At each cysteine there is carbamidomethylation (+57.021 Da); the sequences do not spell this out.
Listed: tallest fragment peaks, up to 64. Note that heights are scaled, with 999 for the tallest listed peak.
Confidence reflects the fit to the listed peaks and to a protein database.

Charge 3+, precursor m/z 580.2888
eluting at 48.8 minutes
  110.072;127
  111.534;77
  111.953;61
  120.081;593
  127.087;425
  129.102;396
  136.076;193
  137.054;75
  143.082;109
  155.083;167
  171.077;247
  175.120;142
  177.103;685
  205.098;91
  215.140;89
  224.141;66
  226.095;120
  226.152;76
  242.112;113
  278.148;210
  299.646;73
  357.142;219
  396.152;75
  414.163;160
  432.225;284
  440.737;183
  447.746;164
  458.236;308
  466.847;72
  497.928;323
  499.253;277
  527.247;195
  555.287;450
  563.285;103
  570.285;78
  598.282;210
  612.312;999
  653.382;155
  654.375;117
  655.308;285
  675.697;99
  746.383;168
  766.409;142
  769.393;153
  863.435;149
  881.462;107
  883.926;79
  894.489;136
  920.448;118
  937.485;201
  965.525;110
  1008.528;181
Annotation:
* 175.12 = y1 +R
* 458.24 = y4 +PGE
* 555.29 = y5 +P
* 278.15 = y5(2+)
* 612.31 = y6 +G
* 440.74 = y8(2+) +PK(carb)
* 937.49 = y9 +G
* 1008.53 = y10 +A
* 205.10 = b2 +GF
* 863.44 = y8-NH3
* 432.23 = y8-NH3(2+)
* 920.45 = y9-NH3
* 177.10 = a2
* 127.09 = PG-CO internal
* 155.08 = PG internal
* 242.11 = PGS internal
* 357.14 = PGSD internal
* 414.16 = PGSDG internal
* 527.25 = PGSDGI internal
* 120.08 = F immonium
Plausible peptides:
* GFPGSDGIAGPK(carb)GPPGER | uncertain, 40%
* other | uncertain, 60%
Measured neutral mass: 1737.845 Da

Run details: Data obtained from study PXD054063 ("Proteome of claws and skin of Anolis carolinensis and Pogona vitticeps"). Organisms in this study: Anolis carolinensis and Pogona vitticeps. Proteolysis was carried out with trypsin. Run on Orbitrap Exploris 480, fragmented with HCD.